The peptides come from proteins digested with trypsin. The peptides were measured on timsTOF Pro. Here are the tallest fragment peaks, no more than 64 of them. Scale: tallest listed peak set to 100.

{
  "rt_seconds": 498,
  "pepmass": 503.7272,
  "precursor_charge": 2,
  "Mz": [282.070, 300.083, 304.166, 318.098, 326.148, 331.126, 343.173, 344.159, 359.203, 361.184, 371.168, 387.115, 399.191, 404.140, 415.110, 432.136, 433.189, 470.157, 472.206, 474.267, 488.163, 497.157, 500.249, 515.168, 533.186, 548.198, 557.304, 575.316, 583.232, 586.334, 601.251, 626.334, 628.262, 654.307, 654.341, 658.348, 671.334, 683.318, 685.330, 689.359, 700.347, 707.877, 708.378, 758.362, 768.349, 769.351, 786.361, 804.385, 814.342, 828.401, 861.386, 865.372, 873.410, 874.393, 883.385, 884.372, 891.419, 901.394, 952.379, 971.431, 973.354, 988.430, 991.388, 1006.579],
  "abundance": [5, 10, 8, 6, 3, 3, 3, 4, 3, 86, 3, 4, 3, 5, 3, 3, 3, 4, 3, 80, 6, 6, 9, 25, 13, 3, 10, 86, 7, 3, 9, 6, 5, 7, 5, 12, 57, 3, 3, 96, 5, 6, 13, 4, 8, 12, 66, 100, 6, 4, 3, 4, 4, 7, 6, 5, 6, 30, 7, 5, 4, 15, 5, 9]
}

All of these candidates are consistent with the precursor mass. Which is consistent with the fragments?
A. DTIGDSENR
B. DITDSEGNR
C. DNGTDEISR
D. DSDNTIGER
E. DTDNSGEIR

Candidate D. Matching b and y ions: 1 for A, 1 for B, 1 for C, 10 for D and 3 for E.

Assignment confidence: firm, 99%
Labelled peaks: b3-H2O (300.083); y2 (304.166); b3 (318.098); internal DNT (331.126); y3-H2O (343.173); y3-NH3 (344.159); y3 (361.184); a4 (404.140); b4-NH3 (415.110); b4 (432.136); y4 (474.267); b5-H2O (515.168); b5 (533.186); y5-H2O (557.304); y5 (575.316); b6-H2O (628.262); y6 (689.359); y7 (804.385); y8-H2O (873.410); y8-NH3 (874.393); y8 (891.419)